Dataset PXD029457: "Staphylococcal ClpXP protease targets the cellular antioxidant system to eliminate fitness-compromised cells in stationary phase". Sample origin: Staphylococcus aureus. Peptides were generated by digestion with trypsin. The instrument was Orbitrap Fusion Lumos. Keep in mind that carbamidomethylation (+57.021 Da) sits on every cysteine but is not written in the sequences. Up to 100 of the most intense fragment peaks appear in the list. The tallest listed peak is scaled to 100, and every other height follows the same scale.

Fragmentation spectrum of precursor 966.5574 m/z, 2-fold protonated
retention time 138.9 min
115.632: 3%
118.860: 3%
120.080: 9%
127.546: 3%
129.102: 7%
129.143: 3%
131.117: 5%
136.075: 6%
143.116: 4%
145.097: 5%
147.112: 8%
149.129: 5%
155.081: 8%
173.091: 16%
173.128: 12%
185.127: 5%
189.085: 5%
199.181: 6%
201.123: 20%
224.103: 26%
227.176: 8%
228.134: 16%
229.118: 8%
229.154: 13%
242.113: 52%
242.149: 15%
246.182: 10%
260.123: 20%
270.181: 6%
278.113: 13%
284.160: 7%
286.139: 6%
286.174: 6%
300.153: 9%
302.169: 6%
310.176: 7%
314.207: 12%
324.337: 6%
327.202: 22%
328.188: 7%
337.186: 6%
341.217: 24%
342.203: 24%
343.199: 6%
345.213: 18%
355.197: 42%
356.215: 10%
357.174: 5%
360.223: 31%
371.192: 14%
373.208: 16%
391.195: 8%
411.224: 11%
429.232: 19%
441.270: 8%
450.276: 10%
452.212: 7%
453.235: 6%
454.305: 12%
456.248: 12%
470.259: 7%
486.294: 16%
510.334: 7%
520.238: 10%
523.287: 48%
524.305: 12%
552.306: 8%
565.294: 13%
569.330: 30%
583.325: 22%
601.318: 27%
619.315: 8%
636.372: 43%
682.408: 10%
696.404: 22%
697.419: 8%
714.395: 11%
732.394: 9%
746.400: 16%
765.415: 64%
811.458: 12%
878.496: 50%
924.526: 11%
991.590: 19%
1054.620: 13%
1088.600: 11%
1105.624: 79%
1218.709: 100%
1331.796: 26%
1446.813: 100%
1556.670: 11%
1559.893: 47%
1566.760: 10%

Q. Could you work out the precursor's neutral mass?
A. 1931.100 Da, i.e. (m/z − 1.00728) × 2.

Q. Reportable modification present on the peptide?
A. Negative.

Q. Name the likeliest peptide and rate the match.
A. ATSLLDIINLIELYNVK [near certain, 99%]

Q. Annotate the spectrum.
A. 147.112: y1, 246.182: y2, 360.223: y3, 523.287: y4, 636.372: y5, 765.415: y6, 878.496: y7, 991.590: y8, 1105.624: y9, 1218.709: y10, 1331.796: y11, 1446.813: y12, 1559.893: y13, 173.091: b2, 260.123: b3, 373.208: b4, 486.294: b5, 601.318: b6, 714.395: b7, 1054.620: b10, 129.102: y1-H2O, 229.154: y2-NH3, 343.199: y3-NH3, 1088.600: y9-NH3, 155.081: b2-H2O, 242.113: b3-H2O, 355.197: b4-H2O, 145.097: a2, 345.213: a4, 173.128: internal SL-CO, 189.085: internal TS, 199.181: internal LL-CO, 201.123: internal SL, 227.176: internal LL, 228.134: internal IN, 229.118: internal LD, 278.113: internal YN, 284.160: internal TSL-H2O, 302.169: internal TSL, 314.207: internal SLL, 341.217: internal IIN, 342.203: internal LLD, 391.195: internal LYN, 429.232: internal SLLD, 454.305: internal IINL, 456.248: internal DIIN, 470.259: internal NLIE, 520.238: internal ELYN, 136.075: imm Y

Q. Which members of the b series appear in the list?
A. b2, b3, b4, b5, b6, b7 and b10.

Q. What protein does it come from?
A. o-succinylbenzoate synthase (menc, Q53635), residues 222 to 238.

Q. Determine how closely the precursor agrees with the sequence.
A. Calculated m/z: 966.5562; error: +1.2 ppm.

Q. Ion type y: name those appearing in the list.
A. y1, y2, y3, y4, y5, y6, y7, y8, y9, y10, y11, y12 and y13.